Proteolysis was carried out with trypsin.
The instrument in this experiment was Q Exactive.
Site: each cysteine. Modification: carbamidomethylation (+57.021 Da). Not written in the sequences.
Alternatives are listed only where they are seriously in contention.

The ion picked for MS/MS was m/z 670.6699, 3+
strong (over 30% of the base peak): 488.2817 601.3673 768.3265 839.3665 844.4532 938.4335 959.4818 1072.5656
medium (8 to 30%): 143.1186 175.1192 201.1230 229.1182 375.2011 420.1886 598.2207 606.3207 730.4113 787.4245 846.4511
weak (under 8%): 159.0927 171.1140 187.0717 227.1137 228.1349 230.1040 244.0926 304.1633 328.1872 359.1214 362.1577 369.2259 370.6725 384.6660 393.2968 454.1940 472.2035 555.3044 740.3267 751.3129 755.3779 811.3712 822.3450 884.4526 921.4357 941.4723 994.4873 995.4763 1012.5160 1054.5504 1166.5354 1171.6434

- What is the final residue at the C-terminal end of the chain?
  R = arginine.

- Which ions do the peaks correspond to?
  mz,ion
175.1192,y1
304.1633,y2
375.2011,y3
488.2817,y4
601.3673,y5
730.4113,y6
787.4245,y7
844.4532,y8
959.4818,y9
1072.5656,y10
1171.6434,y11
598.2207,b6
768.3265,b8
384.6660,b8++
839.3665,b9
420.1886,b9++
938.4335,b10
1166.5354,b12
941.4723,y9-H2O
1054.5504,y10-H2O
751.3129,b8-NH3
822.3450,b9-NH3
811.3712,a9
143.1186,internal-AV-CO
171.1140,internal-AV
187.0717,internal-GE
201.1230,internal-LD-CO
229.1182,internal-LD
244.0926,internal-GGE
328.1872,internal-VLD
359.1214,internal-DGGE

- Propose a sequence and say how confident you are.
  DSGSHNAVAVLDGGEIIAER, 99%

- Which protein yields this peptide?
  Glutamine-dependent NAD(+) synthetase (nadE, Q57DB4), residues 90 to 109.

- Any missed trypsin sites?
  Missed sites: 0.

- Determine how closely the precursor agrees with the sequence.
  The m/z should be 670.6677 in theory, so the error is +3.2 ppm.